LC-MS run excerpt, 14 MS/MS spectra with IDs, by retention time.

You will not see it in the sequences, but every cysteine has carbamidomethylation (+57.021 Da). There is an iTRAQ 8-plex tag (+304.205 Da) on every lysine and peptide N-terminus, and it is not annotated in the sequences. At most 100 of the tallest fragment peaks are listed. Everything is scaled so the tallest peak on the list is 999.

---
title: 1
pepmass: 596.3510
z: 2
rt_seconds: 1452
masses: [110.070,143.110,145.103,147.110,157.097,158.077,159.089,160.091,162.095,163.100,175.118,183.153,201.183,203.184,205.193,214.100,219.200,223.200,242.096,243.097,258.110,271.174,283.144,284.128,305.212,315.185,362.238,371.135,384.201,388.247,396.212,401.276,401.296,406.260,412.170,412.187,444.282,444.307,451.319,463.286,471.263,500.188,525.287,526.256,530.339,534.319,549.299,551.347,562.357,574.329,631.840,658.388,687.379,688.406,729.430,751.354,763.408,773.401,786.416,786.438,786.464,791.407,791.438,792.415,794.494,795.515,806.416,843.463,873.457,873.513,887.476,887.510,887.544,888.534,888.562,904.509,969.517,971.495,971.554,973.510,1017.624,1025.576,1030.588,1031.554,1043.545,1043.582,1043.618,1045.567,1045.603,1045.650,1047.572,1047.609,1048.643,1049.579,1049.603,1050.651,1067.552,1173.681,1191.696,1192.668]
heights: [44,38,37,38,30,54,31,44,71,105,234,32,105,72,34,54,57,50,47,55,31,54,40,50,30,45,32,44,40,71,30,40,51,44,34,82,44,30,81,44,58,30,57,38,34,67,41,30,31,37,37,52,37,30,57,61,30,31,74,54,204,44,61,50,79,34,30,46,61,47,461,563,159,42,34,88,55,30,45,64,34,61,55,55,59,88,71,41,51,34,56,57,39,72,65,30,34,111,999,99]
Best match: TGAQELLR, near certain
Matched peaks:
175.118  y1+
530.339  y4+
658.388  y5+
729.430  y6+
786.438  y7+
406.260  b1+
463.286  b2+
534.319  b3+
791.407  b5+
904.509  b6+
271.174  y2-NH3+
773.401  b5-H2O+
887.476  b6-NH3+
1191.696  precursor+
305.212  tag ion

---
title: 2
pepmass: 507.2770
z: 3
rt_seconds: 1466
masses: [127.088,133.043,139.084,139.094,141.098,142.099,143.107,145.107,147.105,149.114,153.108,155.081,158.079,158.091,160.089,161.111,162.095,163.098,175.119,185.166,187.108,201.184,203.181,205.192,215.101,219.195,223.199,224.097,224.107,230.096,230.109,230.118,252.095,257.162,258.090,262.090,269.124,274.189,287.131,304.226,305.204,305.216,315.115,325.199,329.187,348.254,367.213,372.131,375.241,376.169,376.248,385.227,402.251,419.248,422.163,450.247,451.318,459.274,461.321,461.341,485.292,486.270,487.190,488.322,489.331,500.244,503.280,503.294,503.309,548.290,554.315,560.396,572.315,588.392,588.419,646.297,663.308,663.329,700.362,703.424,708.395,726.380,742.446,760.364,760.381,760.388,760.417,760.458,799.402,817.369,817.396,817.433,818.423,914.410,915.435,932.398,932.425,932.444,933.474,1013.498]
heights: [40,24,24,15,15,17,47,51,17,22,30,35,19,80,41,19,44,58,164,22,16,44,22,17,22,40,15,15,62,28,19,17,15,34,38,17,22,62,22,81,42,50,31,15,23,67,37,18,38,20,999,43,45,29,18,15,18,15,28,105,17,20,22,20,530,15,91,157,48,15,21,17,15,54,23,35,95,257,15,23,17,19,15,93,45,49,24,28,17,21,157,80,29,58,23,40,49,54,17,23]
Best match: ALVDGPCTQVR, near certain
Matched peaks:
175.119  y1+
274.189  y2+
402.251  y3+
503.294  y4+
663.329  y5+
760.381  y6+
817.396  y7+
932.425  y8+
376.248  b1+
489.331  b2+
588.392  b3+
703.424  b4+
760.458  b5+
158.091  y1-NH3+
257.162  y2-NH3+
385.227  y3-NH3+
485.292  y4-H2O+
486.270  y4-NH3+
646.297  y5-NH3+
799.402  y7-H2O+
914.410  y8-H2O+
1013.498  y9-H2O+
742.446  b5-H2O+
348.254  a1+
461.341  a2+
760.417  precursor++
127.088  internal GP-CO
155.081  internal GP
187.108  internal VD-CO
215.101  internal VD
230.096  internal PC-CO
258.090  internal PC
315.115  internal GPC
133.043  imm(C(cam))

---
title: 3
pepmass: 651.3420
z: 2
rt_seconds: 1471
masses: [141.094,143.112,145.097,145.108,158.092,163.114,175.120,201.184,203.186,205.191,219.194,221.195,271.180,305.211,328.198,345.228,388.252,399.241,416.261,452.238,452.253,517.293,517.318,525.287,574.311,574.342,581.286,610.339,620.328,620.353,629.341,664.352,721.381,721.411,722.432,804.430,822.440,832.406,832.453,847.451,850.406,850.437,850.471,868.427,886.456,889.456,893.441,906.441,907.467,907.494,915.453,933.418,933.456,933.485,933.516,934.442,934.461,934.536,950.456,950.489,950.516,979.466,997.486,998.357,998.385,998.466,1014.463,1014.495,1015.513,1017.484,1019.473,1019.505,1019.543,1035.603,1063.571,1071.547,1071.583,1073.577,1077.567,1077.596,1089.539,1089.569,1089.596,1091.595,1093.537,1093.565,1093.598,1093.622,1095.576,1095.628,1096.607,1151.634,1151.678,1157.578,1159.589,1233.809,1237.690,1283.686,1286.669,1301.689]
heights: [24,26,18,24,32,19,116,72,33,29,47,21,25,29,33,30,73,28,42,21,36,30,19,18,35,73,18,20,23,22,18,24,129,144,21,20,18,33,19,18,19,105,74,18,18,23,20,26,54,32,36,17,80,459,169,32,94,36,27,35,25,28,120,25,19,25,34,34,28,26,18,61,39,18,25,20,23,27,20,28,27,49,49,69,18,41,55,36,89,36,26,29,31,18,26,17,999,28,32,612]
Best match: M[Oxidation]EFGTAGLR, very likely
Matched peaks:
175.120  y1+
345.228  y3+
416.261  y4+
517.318  y5+
574.342  y6+
721.411  y7+
850.437  y8+
452.253  b1+
581.286  b2+
1014.495  b7+
158.092  y1-NH3+
271.180  y2-NH3+
328.198  y3-NH3+
399.241  y4-NH3+
832.453  y8-H2O+
517.293  b2-CH4SO+
822.440  b5-CH4SO+
868.427  b5-H2O+
1301.689  precursor+

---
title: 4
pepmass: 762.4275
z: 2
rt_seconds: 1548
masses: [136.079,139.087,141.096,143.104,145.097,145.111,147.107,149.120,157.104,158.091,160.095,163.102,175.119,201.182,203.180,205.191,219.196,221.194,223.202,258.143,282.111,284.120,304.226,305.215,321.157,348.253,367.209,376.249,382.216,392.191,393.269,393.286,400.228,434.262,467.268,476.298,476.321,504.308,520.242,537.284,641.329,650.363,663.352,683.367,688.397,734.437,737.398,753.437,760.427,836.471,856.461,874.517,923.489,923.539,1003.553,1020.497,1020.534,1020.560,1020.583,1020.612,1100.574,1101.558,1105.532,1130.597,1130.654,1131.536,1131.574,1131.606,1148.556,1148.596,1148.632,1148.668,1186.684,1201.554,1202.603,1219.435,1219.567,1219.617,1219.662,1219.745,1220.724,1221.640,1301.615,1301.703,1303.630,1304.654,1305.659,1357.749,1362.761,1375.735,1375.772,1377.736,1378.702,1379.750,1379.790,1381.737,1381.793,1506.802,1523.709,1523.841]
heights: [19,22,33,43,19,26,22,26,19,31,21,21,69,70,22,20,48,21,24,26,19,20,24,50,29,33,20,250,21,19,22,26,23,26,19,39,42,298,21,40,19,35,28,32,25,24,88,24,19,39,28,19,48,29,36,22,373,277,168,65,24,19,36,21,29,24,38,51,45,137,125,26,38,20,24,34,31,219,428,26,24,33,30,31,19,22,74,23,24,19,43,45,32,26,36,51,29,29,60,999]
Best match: AQPSVSLGAAYR, near certain
Matched peaks:
175.119  y1+
537.284  y5+
650.363  y6+
737.398  y7+
836.471  y8+
923.489  y9+
1020.560  y10+
1148.596  y11+
376.249  b1+
504.308  b2+
688.397  b4+
1186.684  b10+
158.091  y1-NH3+
321.157  y2-NH3+
392.191  y3-NH3+
520.242  y5-NH3+
1130.597  y11-H2O+
1131.574  y11-NH3+
348.253  a1+
476.321  a2+
753.437  precursor-H2O++
305.215  tag ion

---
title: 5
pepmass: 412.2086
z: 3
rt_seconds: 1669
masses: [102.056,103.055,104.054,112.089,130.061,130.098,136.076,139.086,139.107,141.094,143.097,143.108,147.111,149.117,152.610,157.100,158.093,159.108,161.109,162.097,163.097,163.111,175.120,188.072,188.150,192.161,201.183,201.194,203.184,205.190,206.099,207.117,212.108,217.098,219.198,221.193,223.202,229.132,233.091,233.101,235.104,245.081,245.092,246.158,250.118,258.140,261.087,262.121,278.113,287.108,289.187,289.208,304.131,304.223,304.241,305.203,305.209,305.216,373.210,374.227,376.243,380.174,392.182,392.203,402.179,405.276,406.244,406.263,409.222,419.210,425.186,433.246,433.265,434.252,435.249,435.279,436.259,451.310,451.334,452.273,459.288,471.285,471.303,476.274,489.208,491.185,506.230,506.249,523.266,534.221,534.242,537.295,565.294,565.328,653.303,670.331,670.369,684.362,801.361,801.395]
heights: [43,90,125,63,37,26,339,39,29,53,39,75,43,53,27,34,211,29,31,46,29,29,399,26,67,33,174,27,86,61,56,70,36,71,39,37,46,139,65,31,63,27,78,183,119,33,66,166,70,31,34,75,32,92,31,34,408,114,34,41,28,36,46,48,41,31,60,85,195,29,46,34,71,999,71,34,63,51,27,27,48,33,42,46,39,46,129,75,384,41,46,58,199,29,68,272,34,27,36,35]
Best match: EMFNYAR, near certain
Matched peaks:
175.120  y1+
246.158  y2+
409.222  y3+
523.266  y4+
670.331  y5+
801.361  y6+
434.252  b1+
565.294  b2+
158.093  y1-NH3+
229.132  y2-NH3+
506.230  y4-NH3+
653.303  y5-NH3+
406.263  a1+
537.295  a2+
684.362  a3+
250.118  internal NY-CO
262.121  internal FN
278.113  internal NY
425.186  internal FNY
102.056  imm(E)
104.054  imm(M)
136.076  imm(Y)

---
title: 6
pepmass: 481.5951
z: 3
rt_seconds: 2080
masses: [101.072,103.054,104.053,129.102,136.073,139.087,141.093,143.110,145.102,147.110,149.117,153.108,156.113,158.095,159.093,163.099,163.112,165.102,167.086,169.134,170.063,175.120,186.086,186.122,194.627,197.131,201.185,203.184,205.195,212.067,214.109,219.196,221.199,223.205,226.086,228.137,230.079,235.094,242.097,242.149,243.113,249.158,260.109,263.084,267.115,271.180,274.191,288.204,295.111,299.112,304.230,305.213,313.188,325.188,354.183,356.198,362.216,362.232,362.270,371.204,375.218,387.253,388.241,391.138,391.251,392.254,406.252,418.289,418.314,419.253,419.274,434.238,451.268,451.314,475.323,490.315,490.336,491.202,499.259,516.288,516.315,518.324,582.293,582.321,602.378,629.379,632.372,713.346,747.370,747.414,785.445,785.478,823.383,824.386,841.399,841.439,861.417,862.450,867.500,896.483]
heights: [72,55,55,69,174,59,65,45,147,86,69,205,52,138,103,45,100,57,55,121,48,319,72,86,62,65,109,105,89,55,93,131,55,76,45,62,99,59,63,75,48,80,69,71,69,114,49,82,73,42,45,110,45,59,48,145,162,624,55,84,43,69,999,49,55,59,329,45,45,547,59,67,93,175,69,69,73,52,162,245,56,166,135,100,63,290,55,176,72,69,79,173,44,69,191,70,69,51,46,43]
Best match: TPVQMMYLR, near certain
Matched peaks:
175.120  y1+
288.204  y2+
451.268  y3+
713.346  y5+
841.399  y6+
406.252  b1+
602.378  b3+
158.095  y1-NH3+
271.180  y2-NH3+
434.238  y3-NH3+
824.386  y6-NH3+
475.323  a2+
101.072  imm(Q)
104.053  imm(M)
136.073  imm(Y)
305.213  tag ion

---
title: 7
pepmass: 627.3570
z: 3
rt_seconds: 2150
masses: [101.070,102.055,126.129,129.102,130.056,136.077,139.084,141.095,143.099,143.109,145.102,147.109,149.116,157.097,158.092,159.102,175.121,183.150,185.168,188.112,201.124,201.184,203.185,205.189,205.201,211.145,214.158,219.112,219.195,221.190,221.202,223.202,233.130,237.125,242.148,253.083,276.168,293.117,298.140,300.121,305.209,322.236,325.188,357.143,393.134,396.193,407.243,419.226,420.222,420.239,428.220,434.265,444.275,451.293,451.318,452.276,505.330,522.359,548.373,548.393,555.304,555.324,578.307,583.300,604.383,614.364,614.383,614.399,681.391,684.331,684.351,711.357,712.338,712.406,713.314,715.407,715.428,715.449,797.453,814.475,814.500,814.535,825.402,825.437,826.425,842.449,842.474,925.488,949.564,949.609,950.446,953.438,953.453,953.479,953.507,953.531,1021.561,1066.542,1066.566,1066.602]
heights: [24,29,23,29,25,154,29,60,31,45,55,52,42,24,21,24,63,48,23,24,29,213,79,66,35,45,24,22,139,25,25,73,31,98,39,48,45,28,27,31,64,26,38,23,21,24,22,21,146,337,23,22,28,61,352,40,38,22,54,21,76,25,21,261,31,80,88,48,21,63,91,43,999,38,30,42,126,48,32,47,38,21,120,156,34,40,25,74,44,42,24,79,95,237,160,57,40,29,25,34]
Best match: DYELQLVTYK, near certain
Matched peaks:
451.318  y1+
614.383  y2+
715.428  y3+
814.500  y4+
420.239  b1+
583.300  b2+
712.338  b3+
825.437  b4+
953.479  b5+
1066.566  b6+
555.304  a2+
684.351  a3+
925.488  a5+
201.124  internal VT
242.148  internal LQ
101.070  imm(Q)
102.055  imm(E)
136.077  imm(Y)

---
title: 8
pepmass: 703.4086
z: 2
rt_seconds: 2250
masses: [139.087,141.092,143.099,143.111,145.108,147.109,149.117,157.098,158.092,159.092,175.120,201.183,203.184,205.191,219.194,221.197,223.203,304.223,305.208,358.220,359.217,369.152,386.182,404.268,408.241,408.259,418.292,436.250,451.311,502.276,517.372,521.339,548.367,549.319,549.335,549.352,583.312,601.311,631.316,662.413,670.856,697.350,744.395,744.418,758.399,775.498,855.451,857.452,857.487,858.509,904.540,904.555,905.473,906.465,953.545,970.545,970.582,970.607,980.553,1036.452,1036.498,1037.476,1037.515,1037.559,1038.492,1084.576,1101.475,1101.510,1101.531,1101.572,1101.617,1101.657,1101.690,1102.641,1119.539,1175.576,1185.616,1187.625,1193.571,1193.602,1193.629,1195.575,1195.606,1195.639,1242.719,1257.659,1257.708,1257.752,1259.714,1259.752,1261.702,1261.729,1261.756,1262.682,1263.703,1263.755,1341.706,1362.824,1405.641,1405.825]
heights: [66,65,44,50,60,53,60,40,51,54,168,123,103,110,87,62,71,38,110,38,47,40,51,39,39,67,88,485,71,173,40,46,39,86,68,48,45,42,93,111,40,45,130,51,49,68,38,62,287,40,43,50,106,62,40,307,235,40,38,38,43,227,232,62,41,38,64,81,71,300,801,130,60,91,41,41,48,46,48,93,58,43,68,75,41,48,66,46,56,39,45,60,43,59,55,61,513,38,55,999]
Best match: MILLEVNNR, near certain
Matched peaks:
175.120  y1+
502.276  y4+
631.316  y5+
744.395  y6+
857.487  y7+
970.582  y8+
436.250  b1+
549.335  b2+
662.413  b3+
775.498  b4+
904.555  b5+
158.092  y1-NH3+
386.182  y3-NH3+
953.545  y8-NH3+
408.259  a1+
521.339  a2+

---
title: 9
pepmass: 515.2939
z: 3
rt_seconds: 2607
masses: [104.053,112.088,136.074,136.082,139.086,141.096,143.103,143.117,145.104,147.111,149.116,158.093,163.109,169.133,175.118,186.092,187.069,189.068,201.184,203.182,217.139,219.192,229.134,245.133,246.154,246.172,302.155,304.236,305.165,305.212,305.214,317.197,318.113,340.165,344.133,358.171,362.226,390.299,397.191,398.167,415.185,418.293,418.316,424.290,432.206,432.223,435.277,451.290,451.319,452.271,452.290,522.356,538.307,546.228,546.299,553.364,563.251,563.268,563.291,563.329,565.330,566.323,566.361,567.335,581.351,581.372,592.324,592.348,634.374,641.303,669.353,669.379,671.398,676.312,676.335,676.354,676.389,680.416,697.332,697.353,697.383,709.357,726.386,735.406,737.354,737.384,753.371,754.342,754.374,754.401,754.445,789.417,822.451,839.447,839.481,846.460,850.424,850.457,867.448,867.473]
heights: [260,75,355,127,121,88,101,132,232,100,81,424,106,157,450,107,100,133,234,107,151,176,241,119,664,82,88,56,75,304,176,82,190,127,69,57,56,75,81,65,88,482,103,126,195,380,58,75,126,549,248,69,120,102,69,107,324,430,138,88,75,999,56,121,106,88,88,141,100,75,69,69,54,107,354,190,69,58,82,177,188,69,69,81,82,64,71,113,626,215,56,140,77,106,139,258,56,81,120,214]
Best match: IYLDTAQIFR, near certain
Matched peaks:
175.118  y1+
435.277  y3+
563.329  y4+
634.374  y5+
735.406  y6+
850.457  y7+
418.293  b1+
581.351  b2+
158.093  y1-NH3+
305.165  y2-NH3+
546.299  y4-NH3+
390.299  a1+
553.364  a2+
112.088  imm(R-NH3)
136.074  imm(Y)
305.212  tag ion

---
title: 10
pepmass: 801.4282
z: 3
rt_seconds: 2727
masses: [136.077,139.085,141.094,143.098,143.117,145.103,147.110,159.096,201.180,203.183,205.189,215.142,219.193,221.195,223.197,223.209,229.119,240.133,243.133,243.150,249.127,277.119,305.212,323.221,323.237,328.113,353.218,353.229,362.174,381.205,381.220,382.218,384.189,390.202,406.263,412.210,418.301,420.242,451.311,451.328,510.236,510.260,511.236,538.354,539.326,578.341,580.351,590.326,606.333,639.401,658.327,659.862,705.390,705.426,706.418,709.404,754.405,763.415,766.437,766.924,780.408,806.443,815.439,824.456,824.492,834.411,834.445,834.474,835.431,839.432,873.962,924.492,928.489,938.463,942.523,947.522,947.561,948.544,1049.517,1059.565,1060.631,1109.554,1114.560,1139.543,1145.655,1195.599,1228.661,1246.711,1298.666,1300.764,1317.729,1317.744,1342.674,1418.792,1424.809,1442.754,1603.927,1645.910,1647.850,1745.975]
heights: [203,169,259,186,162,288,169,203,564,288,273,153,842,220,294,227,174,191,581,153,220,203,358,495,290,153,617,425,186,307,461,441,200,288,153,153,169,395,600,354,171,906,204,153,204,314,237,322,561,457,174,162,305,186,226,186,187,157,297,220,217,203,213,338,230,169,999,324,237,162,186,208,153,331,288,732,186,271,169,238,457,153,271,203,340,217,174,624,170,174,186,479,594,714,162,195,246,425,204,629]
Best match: DSVVEILFEQDNEEK, very likely
Matched peaks:
451.311  y1+
580.351  y2+
709.404  y3+
938.463  y5+
420.242  b1+
606.333  b3+
705.390  b4+
834.445  b5+
947.522  b6+
1060.631  b7+
1049.517  y6-NH3+
578.341  a3+
806.443  a5+

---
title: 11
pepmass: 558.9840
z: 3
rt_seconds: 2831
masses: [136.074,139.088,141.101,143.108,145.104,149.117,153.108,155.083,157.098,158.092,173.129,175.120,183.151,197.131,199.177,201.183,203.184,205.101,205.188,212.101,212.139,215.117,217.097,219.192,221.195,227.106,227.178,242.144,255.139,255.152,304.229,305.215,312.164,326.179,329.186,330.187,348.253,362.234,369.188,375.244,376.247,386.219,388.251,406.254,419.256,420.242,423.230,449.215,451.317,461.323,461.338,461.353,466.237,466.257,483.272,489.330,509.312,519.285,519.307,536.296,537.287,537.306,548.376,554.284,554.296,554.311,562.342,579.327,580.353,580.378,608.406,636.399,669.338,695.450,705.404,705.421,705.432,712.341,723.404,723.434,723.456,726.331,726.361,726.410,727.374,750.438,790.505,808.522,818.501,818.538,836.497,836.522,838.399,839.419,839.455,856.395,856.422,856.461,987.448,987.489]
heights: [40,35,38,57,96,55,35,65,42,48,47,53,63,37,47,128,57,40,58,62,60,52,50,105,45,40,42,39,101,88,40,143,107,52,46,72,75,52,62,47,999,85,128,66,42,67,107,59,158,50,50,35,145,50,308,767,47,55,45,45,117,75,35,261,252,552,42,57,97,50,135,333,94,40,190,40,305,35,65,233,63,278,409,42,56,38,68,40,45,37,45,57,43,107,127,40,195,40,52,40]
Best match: ALFSLLGDAPGGPR, near certain
Matched peaks:
175.120  y1+
386.219  y4+
483.272  y5+
554.311  y6+
669.338  y7+
726.361  y8+
839.455  y9+
376.247  b1+
489.330  b2+
636.399  b3+
723.434  b4+
836.522  b5+
158.092  y1-NH3+
255.152  y2-NH3+
312.164  y3-NH3+
369.188  y4-NH3+
466.237  y5-NH3+
537.287  y6-NH3+
705.421  b4-H2O+
818.501  b5-H2O+
348.253  a1+
461.338  a2+
608.406  a3+
695.450  a4+
155.083  internal PG
227.178  internal LL
305.215  tag ion

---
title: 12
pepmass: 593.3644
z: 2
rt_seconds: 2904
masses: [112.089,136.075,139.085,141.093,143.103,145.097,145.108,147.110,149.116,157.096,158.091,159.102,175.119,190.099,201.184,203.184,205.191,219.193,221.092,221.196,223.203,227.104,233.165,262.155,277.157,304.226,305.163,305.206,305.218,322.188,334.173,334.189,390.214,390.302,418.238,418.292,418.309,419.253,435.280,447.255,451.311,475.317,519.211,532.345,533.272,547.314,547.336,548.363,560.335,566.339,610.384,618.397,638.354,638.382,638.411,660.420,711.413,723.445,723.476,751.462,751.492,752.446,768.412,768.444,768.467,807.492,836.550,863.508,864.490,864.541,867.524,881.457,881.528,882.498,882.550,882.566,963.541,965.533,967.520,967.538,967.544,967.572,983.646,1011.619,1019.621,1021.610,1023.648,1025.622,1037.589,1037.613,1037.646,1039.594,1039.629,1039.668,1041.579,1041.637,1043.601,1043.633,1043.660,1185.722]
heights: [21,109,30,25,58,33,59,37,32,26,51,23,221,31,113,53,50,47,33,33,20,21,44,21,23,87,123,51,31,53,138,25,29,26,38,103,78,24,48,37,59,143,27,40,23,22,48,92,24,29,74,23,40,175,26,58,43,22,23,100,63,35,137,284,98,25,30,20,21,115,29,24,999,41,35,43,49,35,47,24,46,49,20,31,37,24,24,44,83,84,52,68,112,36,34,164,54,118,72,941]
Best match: LGYLLFR, near certain
Matched peaks:
175.119  y1+
322.188  y2+
435.280  y3+
548.363  y4+
711.413  y5+
768.444  y6+
418.292  b1+
475.317  b2+
638.382  b3+
751.462  b4+
864.541  b5+
1011.619  b6+
158.091  y1-NH3+
305.163  y2-NH3+
418.238  y3-NH3+
390.302  a1+
610.384  a3+
723.476  a4+
836.550  a5+
112.089  imm(R-NH3)
136.075  imm(Y)

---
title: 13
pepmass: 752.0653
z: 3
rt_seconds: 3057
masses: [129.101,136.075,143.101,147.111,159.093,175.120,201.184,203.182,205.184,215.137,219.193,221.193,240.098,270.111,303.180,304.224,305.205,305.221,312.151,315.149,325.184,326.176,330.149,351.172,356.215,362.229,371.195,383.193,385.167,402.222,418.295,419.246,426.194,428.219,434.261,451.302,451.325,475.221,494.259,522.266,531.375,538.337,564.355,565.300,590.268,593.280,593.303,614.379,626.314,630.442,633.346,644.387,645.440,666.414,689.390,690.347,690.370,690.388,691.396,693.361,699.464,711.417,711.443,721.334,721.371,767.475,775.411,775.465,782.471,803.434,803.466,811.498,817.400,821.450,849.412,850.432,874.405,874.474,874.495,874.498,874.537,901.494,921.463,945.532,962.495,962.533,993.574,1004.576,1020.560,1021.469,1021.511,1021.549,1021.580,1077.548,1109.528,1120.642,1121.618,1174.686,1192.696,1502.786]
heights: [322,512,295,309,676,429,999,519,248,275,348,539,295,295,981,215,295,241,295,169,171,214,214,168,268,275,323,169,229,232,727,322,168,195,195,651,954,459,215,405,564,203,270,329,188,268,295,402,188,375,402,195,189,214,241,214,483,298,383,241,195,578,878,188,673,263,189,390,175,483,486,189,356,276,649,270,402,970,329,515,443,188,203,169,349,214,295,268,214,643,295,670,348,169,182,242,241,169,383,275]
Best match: NVDGIAFVIFGVQDGDQR, near certain
Matched peaks:
175.120  y1+
303.180  y2+
475.221  y4+
874.405  y8+
1021.469  y9+
633.346  b3+
690.370  b4+
803.466  b5+
874.495  b6+
1021.549  b7+
1120.642  b8+
775.465  a5+
993.574  a7+

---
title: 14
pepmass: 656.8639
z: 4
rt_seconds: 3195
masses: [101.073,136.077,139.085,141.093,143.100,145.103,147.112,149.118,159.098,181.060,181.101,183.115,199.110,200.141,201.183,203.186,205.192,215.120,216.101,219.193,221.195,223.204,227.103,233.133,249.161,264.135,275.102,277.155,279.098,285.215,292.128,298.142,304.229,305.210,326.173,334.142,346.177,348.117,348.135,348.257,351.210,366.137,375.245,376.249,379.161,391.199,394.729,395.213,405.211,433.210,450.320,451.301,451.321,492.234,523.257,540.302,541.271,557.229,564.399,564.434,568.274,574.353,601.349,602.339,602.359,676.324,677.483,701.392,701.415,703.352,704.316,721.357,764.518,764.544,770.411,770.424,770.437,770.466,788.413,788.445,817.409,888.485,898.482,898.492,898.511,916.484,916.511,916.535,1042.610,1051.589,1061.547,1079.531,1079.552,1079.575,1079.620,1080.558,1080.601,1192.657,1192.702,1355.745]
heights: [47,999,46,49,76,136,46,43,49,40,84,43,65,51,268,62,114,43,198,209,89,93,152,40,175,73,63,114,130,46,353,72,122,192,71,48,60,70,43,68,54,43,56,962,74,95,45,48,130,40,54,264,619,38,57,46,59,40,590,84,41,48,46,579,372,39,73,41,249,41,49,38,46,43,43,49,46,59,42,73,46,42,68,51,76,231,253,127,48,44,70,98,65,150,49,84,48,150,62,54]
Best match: APEVSQYIYQVYDSILK, near certain
Matched peaks:
451.321  y1+
564.399  y2+
677.483  y3+
764.518  y4+
1042.610  y6+
376.249  b1+
602.339  b3+
701.415  b4+
788.445  b5+
916.511  b6+
1079.575  b7+
1192.657  b8+
770.437  b5-H2O+
898.492  b6-H2O+
1061.547  b7-H2O+
348.257  a1+
574.353  a3+
199.110  internal PE-CO
227.103  internal PE
249.161  internal YI-CO
264.135  internal QY-CO
277.155  internal YI
279.098  internal YD
292.128  internal QY
326.173  internal PEV
379.161  internal SQY
391.199  internal YQV
405.211  internal QYI
568.274  internal QYIY
136.077  imm(Y)
305.210  tag ion

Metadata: The sample under study is from Felis catus. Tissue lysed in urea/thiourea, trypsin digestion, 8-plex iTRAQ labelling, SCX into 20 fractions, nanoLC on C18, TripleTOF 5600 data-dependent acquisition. Recorded for this sample: time: 7 days post-infection. Protease: trypsin. Note that the instrument was TripleTOF 5600.